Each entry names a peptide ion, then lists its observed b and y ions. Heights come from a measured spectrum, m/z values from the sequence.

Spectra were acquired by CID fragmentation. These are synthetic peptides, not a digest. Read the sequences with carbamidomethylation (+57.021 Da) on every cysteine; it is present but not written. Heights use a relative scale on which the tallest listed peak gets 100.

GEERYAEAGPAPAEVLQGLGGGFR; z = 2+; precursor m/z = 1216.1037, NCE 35
[472.215 3] "b(4)"
[493.252 2] "y(5)"
[606.336 1] "y(6)"
[635.278 1] "b(5)"
[650.302 1] "b(13)++"
[663.357 4] "y(7)"
[706.315 3] "b(6)"
[791.416 3] "y(8)"
[835.358 17] "b(7)"
[904.500 5] "y(9)"
[906.395 5] "b(8)"
[963.417 5] "b(9)"
[1003.568 15] "y(10)"
[1058.550 35] "y(21)++"
[1060.469 1] "b(10)"
[1123.072 100] "y(22)++"
[1131.506 8] "b(11)"
[1132.611 7] "y(11)"
[1299.596 2] "b(13)"
[1300.701 18] "y(13)"
[1371.738 2] "y(14)"
[1428.639 10] "b(14)"
[1468.791 11] "y(15)"
[1525.812 16] "y(16)"
[1527.707 7] "b(15)"
[1596.849 26] "y(17)"
[1640.792 3] "b(16)"
[1725.892 3] "y(18)"
[1768.850 4] "b(17)"
[1796.929 3] "y(19)"
[1825.871 1] "b(18)"
[1938.956 1] "b(19)"
[1959.992 3] "y(20)"

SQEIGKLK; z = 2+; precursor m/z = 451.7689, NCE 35
[147.113 4] "y(1)"
[216.098 42] "b(2)"
[260.197 8] "y(2)"
[345.140 27] "b(3)"
[388.292 2] "y(3)"
[408.253 8] "y(7)++"
[445.313 33] "y(4)"
[558.397 42] "y(5)"
[643.341 4] "b(6)"
[687.440 100] "y(6)"
[756.425 15] "b(7)"

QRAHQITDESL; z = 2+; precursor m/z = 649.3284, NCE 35
[219.134 6] "y(2)"
[285.167 5] "b(2)"
[311.164 4] "b(5)++"
[348.177 5] "y(3)"
[356.204 4] "b(3)"
[367.706 6] "b(6)++"
[418.230 5] "b(7)++"
[463.203 3] "y(4)"
[475.744 69] "b(8)++"
[493.263 31] "b(4)"
[507.249 3] "y(9)++"
[540.265 87] "b(9)++"
[564.251 22] "y(5)"
[583.781 100] "b(10)++"
[585.299 10] "y(10)++"
[621.322 30] "b(5)"
[677.335 11] "y(6)"
[734.406 50] "b(6)"
[805.394 10] "y(7)"
[835.453 13] "b(7)"
[942.453 6] "y(8)"
[950.480 21] "b(8)"
[1013.490 8] "y(9)"
[1079.523 5] "b(9)"

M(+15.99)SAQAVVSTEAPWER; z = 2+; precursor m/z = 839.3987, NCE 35
[306.112 2] "b(3)"
[434.170 5] "b(4)"
[488.230 3] "y(8)++"
[490.241 3] "y(3)"
[505.208 7] "b(5)"
[587.294 100] "y(4)"
[604.276 24] "b(6)"
[622.817 1] "y(11)++"
[658.331 54] "y(5)"
[686.846 4] "y(12)++"
[703.344 37] "b(7)"
[722.365 3] "y(13)++"
[765.881 2] "y(14)++"
[787.373 24] "y(6)"
[790.376 12] "b(8)"
[888.421 26] "y(7)"
[891.424 5] "b(9)"
[975.453 92] "y(8)"
[1020.467 21] "b(10)"
[1074.521 84] "y(9)"
[1091.504 55] "b(11)"
[1173.590 24] "y(10)"
[1244.627 16] "y(11)"
[1372.686 9] "y(12)"
[1374.636 2] "b(13)"
[1443.723 2] "y(13)"
[1503.678 4] "b(14)"

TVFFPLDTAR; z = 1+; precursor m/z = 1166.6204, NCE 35
[347.204 100] "y(3)"
[348.192 14] "b(3)"
[462.231 16] "y(4)"
[495.260 4] "b(4)"
[575.315 3] "y(5)"
[672.367 27] "y(6)"
[705.397 4] "b(6)"
[819.436 22] "y(7)"
[921.472 3] "b(8)"
[966.504 16] "y(8)"
[992.509 7] "b(9)"
[1065.573 19] "y(9)"

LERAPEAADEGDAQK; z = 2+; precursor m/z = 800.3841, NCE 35
[243.134 1] "b(2)"
[275.171 2] "y(2)"
[346.208 24] "y(3)"
[399.235 13] "b(3)"
[417.185 2] "y(8)++"
[461.235 3] "y(4)"
[470.272 13] "b(4)"
[477.238 2] "b(9)++"
[518.257 16] "y(5)"
[541.759 2] "b(10)++"
[567.325 2] "b(5)"
[570.270 2] "b(11)++"
[627.784 10] "b(12)++"
[647.299 60] "y(6)"
[663.302 5] "b(13)++"
[679.321 36] "y(13)++"
[696.367 28] "b(6)"
[727.331 7] "b(14)++"
[743.842 4] "y(14)++"
[762.326 12] "y(7)"
[767.405 17] "b(7)"
[833.364 7] "y(8)"
[838.442 24] "b(8)"
[904.401 17] "y(9)"
[953.469 100] "b(9)"
[1033.443 2] "y(10)"
[1082.511 32] "b(10)"
[1130.496 21] "y(11)"
[1139.533 8] "b(11)"
[1201.533 12] "y(12)"
[1254.560 60] "b(12)"
[1325.597 25] "b(13)"
[1453.655 22] "b(14)"

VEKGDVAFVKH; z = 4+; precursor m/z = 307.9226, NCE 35
[156.077 8] "y(1)"
[229.118 3] "b(2)"
[265.658 8] "y(4)++"
[284.172 3] "y(2)"
[301.176 5] "y(5)++"
[334.191 21] "y(9)+++"
[350.711 10] "y(6)++"
[377.205 100] "y(10)+++"
[383.240 5] "y(3)"
[436.735 8] "y(8)++"
[530.309 10] "y(4)"

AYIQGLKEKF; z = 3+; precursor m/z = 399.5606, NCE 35
[235.108 10] "b(2)"
[361.216 2] "y(6)++"
[425.245 5] "y(7)++"
[481.787 100] "y(8)++"
[563.319 13] "y(9)++"

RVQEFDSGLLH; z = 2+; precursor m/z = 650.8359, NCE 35
[269.161 13] "y(2)"
[382.245 2] "y(3)"
[384.235 2] "b(3)"
[388.190 11] "b(6)++"
[439.266 2] "y(4)"
[513.278 8] "b(4)"
[516.759 3] "b(9)++"
[526.298 41] "y(5)"
[573.301 3] "b(10)++"
[641.325 4] "y(6)"
[660.346 3] "b(5)"
[775.373 60] "b(6)"
[788.394 4] "y(7)"
[862.405 3] "b(7)"
[917.436 1] "y(8)"
[919.427 11] "b(8)"
[1032.511 40] "b(9)"
[1144.563 1] "y(10)"
[1145.595 100] "b(10)"

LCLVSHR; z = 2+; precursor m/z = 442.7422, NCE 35
[175.119 4] "y(1)"
[274.122 42] "b(2)"
[306.185 2] "y(5)++"
[312.178 7] "y(2)"
[386.200 34] "y(6)++"
[387.206 25] "b(3)"
[399.210 36] "y(3)"
[486.274 5] "b(4)"
[498.278 45] "y(4)"
[611.362 100] "y(5)"
[710.365 3] "b(6)"
[771.393 5] "y(6)"

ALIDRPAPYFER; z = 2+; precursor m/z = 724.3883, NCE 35
[304.162 1] "y(2)"
[413.239 1] "b(4)"
[451.230 2] "y(3)"
[518.272 100] "y(8)++"
[569.341 15] "b(5)"
[575.786 3] "y(9)++"
[614.293 1] "y(4)"
[632.328 3] "y(10)++"
[637.332 1] "b(11)++"
[666.393 2] "b(6)"
[688.870 3] "y(11)++"
[711.346 11] "y(5)"
[737.430 7] "b(7)"
[782.383 4] "y(6)"
[834.483 1] "b(8)"
[879.436 56] "y(7)"
[997.547 8] "b(9)"
[1144.615 5] "b(10)"
[1273.658 18] "b(11)"

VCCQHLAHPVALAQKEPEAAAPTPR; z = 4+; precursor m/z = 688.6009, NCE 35
[235.640 3] "y(4)++"
[260.106 6] "b(2)"
[271.158 2] "y(5)++"
[272.172 4] "y(2)"
[343.131 1] "b(5)++"
[368.501 2] "b(9)+++"
[373.219 2] "y(3)"
[389.544 1] "y(11)+++"
[401.523 1] "b(10)+++"
[420.137 4] "b(3)"
[425.202 1] "b(11)+++"
[435.191 1] "b(7)++"
[455.243 67] "y(9)++"
[470.272 61] "y(4)"
[486.576 2] "b(13)+++"
[503.721 18] "b(8)++"
[517.283 3] "y(15)+++"
[519.764 3] "y(10)++"
[529.262 1] "b(14)+++"
[541.309 34] "y(5)"
[548.196 3] "b(4)"
[550.305 2] "y(16)+++"
[552.247 9] "b(9)++"
[571.961 3] "b(15)+++"
[582.656 27] "y(17)+++"
[583.812 19] "y(11)++"
[601.781 26] "b(10)++"
[612.346 34] "y(6)"
[614.975 45] "b(16)+++"
[628.343 10] "y(18)+++"
[637.300 28] "b(11)++"
[647.326 9] "b(17)+++"
[647.841 11] "y(12)++"
[652.022 9] "y(19)+++"
[683.383 25] "y(7)"
[693.842 11] "b(12)++"
[714.019 66] "b(19)+++"
[729.361 37] "b(13)++"
[735.403 20] "y(21)+++"
[737.698 13] "b(20)+++"
[739.902 19] "y(14)++"
[761.377 58] "b(21)+++"
[775.420 48] "y(15)++"
[778.089 4] "y(22)+++"
[793.390 59] "b(14)++"
[798.339 12] "b(6)"
[812.426 10] "y(8)"
[824.954 12] "y(16)++"
[827.411 3] "b(23)+++"
[831.432 84] "y(23)+++"
[857.437 32] "b(15)++"
[859.762 5] "b(24)+++"
[869.376 15] "b(7)"
[873.481 50] "y(17)++"
[884.776 11] "y(24)+++"
[909.479 100] "y(9)"
[921.959 49] "b(16)++"
[942.010 3] "y(18)++"
[970.485 2] "b(17)++"
[977.529 7] "y(19)++"
[1006.435 43] "b(8)"
[1034.071 2] "y(20)++"
[1035.006 3] "b(18)++"
[1038.521 18] "y(10)"
[1070.525 2] "b(19)++"
[1102.600 1] "y(21)++"
[1103.487 1] "b(9)"
[1106.043 1] "b(20)++"
[1141.562 4] "b(21)++"
[1166.616 3] "y(11)"
[1202.556 3] "b(10)"
[1386.677 2] "b(12)"
[1457.714 1] "b(13)"